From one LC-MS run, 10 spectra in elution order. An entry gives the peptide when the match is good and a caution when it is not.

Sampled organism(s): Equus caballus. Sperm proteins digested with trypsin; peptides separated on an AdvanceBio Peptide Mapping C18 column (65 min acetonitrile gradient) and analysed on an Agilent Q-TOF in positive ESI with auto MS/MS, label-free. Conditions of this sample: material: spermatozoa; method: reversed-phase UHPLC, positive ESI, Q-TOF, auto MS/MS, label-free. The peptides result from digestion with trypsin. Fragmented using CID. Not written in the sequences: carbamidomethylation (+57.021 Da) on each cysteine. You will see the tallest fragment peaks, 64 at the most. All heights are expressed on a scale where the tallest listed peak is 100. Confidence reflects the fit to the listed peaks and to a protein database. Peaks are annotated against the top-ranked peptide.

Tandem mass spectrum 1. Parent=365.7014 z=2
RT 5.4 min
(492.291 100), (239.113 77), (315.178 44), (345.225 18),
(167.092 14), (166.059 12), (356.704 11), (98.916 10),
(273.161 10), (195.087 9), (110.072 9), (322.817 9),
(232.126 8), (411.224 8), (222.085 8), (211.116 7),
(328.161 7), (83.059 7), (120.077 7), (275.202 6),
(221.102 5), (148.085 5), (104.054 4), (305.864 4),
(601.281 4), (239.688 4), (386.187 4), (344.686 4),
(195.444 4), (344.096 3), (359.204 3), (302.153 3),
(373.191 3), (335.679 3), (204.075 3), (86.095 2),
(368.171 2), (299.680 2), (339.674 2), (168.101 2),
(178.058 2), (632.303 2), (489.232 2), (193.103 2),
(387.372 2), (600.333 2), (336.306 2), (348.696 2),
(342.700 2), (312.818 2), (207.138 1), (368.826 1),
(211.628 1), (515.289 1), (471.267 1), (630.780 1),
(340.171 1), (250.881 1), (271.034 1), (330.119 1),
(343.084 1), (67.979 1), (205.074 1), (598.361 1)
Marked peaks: none
Putative IDs: no confident match

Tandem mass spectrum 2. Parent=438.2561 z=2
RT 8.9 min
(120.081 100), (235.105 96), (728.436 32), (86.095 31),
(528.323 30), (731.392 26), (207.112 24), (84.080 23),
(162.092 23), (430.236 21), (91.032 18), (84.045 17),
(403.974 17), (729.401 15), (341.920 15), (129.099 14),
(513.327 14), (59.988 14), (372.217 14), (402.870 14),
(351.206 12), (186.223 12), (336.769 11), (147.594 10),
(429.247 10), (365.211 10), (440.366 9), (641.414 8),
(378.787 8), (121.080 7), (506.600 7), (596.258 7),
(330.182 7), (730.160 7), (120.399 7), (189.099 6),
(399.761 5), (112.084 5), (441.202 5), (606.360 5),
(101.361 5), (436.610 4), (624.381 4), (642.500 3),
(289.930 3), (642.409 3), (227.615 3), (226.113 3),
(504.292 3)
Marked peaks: 372.217 y3 +PQK | 528.323 y4 +R | 641.414 y5 +I | 728.436 y6 +S | 235.105 b2 +FS | 504.292 b4 +IR | 729.401 b6 +PQ | 365.211 b6 2+ | 624.381 y5-NH3 | 330.182 b3-H2O | 207.112 a2 | 429.247 prec-H2O 2+ | 84.045 Q-NH3 immonium | 84.080 K-NH3 immonium | 86.095 L/I immonium | 120.081 F immonium
Putative IDs: {"FSIRPQK": "98%"}
Modified residues: none | Error: -5.5 ppm | Matched intensity: 57% | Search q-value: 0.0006 | Residues whose order the peaks leave open: P5-Q6

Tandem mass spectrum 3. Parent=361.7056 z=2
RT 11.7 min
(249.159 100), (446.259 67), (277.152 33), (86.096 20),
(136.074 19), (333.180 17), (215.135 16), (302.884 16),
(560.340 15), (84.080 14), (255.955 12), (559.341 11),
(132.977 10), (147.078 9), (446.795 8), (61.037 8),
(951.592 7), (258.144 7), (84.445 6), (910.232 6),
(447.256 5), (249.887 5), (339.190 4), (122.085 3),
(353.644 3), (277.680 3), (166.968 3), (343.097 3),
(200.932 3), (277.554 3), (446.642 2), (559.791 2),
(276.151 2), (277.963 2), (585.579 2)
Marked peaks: 276.151 y3 +ASV | 447.256 b4 | 258.144 y3-H2O | 86.096 L/I immonium | 136.074 Y immonium
Putative IDs: {"GLYLASV": "60%", "something else": "40%"}

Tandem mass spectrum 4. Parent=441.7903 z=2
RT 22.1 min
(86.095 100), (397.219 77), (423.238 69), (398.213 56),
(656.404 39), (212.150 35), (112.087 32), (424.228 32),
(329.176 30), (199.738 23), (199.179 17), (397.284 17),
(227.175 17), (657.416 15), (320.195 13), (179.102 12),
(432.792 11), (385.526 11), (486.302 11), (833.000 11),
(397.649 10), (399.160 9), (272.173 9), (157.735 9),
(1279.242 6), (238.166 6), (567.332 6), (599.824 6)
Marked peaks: 272.173 y2 +PR | 486.302 y4 +TL | 656.404 y6 +GI | 227.175 b2 +LI | 397.284 b4 +GI | 320.195 y6-NH3 2+ | 199.179 a2 | 432.792 prec-H2O 2+ | 86.095 L/I immonium | 112.087 R-NH3 immonium
Putative IDs: {"LIGITLPR": "90%"}
Modified residues: none | Error: -4.3 ppm | Matched intensity: 39% | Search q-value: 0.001 | Residues whose order the peaks leave open: G3-I4, T5-L6, P7-R8

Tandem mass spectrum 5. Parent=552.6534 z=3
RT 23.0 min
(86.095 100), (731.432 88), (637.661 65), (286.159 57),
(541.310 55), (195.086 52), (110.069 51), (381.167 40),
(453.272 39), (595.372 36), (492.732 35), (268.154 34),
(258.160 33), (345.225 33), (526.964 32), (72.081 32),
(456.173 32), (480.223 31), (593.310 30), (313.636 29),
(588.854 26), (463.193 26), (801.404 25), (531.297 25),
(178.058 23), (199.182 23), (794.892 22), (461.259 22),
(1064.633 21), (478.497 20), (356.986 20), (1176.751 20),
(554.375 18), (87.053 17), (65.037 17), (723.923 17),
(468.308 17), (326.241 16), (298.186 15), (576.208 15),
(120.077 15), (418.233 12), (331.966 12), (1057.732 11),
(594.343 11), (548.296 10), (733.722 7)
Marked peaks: 345.225 y3 +VAR | 595.372 y5 +HL | 298.186 y5 2+ | 588.854 y10 2+ | 731.432 y12 2+ +WV | 195.086 b2 +GH | 381.167 b3 +W | 593.310 b5 +VI | 531.297 b9 2+ | 326.241 VIL internal | 72.081 V immonium | 86.095 L/I immonium | 87.053 N immonium | 110.069 H immonium
Putative IDs: {"GHWVILQNIHLVAR": "90%"}
Modified residues: none | Error: -2.2 ppm | Matched intensity: 41% | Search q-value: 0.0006 | Residues whose order the peaks leave open: G1-H2, L6-I9, H10-L11, V12-R14

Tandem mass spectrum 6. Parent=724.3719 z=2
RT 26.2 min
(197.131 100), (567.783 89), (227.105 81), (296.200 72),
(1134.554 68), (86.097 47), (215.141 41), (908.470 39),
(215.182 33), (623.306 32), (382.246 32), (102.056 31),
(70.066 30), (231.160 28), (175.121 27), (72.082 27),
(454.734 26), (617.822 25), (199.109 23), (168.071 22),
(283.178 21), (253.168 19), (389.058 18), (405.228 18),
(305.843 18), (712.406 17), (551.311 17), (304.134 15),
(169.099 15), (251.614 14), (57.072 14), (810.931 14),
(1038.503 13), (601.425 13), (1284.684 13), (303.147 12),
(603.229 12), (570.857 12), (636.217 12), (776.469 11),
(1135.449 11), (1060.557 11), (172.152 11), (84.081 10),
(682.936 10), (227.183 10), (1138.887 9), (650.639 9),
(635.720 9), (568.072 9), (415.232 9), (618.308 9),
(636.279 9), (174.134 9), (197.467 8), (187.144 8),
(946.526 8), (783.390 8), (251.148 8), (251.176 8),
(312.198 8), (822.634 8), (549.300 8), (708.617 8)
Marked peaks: 175.121 y1 +R | 405.228 y3 +MV | 908.470 y7 | 454.734 y7 2+ | 1134.554 y9 +PE | 567.783 y9 2+ | 215.141 b2 +IT | 197.131 b2-H2O | 296.200 b3-H2O | 187.144 a2 | 70.066 P immonium | 72.082 V immonium | 86.097 L/I immonium | 102.056 E immonium
Putative IDs: {"ITVPEPFQMMVR": "90%"}
Modified residues: none | Error: -4.9 ppm | Matched intensity: 45% | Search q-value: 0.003 | Residues whose order the peaks leave open: I1-T2, P4-E5, P6-M9, M10-V11

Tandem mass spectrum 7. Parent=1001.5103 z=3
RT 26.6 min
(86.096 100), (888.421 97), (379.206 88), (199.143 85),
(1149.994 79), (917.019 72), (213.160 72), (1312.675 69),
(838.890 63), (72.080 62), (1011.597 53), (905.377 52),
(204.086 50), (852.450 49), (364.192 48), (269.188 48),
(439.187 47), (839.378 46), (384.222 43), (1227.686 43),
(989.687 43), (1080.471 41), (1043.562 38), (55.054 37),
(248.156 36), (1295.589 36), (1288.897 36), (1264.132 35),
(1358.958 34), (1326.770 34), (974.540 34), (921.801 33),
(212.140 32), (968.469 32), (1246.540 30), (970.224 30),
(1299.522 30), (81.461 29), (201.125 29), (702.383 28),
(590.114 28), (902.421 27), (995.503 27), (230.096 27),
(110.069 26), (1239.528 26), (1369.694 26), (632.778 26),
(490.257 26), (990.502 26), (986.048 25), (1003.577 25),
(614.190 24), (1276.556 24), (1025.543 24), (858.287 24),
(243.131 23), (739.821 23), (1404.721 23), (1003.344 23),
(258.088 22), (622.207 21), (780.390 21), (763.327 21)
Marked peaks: 248.156 y2 +TK | 702.383 y7 | 1043.562 y10 +DIL | 1227.686 y12 +IA | 1326.770 y13 +V | 1264.132 y23 2+ | 1312.675 y24 2+ +P | 379.206 b3 +LQH | 852.450 b7 | 1276.556 b10 +YCT | 739.821 b12 2+ +SD | 838.890 b14 2+ +VV | 888.421 b15 2+ +V | 1025.543 y10-H2O | 1369.694 b25-NH3 2+ | 995.503 prec-H2O 3+ | 72.080 V immonium | 86.096 L/I immonium | 110.069 H immonium
Putative IDs: {"LQHPQTFYCTSDVVVIADILGPGKDTK": "90%"}
Modified residues: only the fixed ones | Error: -4.3 ppm | Matched intensity: 35% | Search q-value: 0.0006 | Residues whose order the peaks leave open: L1-H3, Q5-F7, Y8-T10, S11-D12, I16-A17, D18-L20, G21-D25, T26-K27

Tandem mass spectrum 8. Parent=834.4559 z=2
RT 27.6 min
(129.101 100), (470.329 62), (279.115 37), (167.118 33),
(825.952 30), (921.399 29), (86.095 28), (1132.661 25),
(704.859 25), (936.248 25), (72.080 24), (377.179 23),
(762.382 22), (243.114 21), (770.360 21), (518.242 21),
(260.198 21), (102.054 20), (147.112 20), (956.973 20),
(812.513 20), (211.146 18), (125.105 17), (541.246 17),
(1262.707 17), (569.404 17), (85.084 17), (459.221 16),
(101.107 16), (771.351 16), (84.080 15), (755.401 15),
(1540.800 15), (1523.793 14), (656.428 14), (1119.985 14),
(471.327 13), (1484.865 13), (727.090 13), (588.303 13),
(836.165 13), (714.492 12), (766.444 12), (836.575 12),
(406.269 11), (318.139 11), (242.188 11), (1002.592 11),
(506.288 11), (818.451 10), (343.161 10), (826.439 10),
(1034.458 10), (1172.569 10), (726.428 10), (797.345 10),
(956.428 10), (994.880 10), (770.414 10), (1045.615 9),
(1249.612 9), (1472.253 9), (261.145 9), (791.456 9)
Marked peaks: 147.112 y1 +K | 260.198 y2 +L | 470.329 y4 +PL | 569.404 y5 +V | 656.428 y6 +S | 1045.615 y9 +FIE | 1132.661 y10 +S | 770.414 y13 2+ +MFE | 770.360 b6 | 704.859 b12 2+ | 129.101 y1-H2O | 243.114 b2-NH3 | 518.242 b4-H2O | 541.246 b9-H2O 2+ | 101.107 a1 | 825.952 prec-NH3 2+ | 72.080 V immonium | 84.080 K-NH3 immonium | 86.095 L/I immonium | 102.054 E immonium
Putative IDs: {"KMFESFIESVPLLK": "99%"}
Modified residues: none | Error: -1.9 ppm | Matched intensity: 44% | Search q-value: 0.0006 | Residues whose order the peaks leave open: M2-E4, I7-E8, P11-L12

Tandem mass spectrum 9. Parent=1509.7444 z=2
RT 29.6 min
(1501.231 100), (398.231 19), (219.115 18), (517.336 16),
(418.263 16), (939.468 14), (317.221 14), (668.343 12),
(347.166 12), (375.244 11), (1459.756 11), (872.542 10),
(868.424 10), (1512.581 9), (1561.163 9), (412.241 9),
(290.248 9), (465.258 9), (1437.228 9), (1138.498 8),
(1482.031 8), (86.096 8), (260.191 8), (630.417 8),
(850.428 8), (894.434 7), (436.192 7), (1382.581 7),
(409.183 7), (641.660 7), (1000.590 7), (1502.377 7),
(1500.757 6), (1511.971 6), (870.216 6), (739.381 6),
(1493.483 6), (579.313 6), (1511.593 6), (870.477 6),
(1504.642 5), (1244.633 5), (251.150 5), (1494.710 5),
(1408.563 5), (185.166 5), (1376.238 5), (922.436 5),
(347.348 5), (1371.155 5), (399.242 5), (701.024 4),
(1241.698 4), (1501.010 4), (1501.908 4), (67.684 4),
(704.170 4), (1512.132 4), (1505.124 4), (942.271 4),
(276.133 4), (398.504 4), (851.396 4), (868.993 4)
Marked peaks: 317.221 y3 +GIK | 418.263 y4 +T | 517.336 y5 +V | 630.417 y6 +L | 872.542 y8 +EI | 1000.590 y9 +Q | 1244.633 y22 2+ | 276.133 b2 +QF | 347.166 b3 +A | 668.343 b6 +AIH | 739.381 b7 +A | 868.424 b8 +E | 939.468 b9 +A | 1138.498 b20 2+ | 1437.228 y26-NH3 2+ | 850.428 b8-H2O | 851.396 b8-NH3 | 922.436 b9-NH3 | 1371.155 b25-H2O 2+ | 1500.757 prec-H2O 2+ | 1501.231 prec-NH3 2+ | 251.150 IH internal | 409.183 HAEA internal | 86.096 L/I immonium
Putative IDs: {"QFAAIHAEAPEFMEMSVEQEILVTGIK": "99%"}
Modified residues: none | Error: -4.5 ppm | Matched intensity: 52% | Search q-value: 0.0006 | Residues whose order the peaks leave open: Q1-F2, A4-I5, P10-E18, G25-K27

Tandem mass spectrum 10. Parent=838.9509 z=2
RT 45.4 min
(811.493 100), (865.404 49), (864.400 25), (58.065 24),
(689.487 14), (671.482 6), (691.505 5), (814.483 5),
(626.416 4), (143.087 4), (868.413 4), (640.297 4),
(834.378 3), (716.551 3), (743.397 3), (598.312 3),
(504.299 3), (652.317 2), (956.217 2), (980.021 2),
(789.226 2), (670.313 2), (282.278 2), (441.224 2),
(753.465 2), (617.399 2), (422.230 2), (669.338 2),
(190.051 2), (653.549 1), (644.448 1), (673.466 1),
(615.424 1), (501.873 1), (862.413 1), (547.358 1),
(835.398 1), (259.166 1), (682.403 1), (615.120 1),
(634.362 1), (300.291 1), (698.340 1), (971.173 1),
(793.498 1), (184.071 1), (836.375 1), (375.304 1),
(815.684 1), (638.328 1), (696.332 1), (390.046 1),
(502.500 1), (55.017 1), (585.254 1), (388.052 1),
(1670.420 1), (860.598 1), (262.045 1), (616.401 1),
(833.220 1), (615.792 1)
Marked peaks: none
Putative IDs: none found